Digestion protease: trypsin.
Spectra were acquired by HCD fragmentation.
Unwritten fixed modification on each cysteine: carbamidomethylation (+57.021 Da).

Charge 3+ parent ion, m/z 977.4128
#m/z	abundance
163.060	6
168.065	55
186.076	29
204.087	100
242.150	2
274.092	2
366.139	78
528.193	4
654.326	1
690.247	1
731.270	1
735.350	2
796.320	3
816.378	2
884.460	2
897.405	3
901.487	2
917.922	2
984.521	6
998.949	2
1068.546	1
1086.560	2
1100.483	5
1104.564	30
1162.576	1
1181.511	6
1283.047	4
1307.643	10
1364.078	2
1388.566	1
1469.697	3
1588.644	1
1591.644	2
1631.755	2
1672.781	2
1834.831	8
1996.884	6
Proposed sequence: unassigned
Neutral mass: 2929.217 Da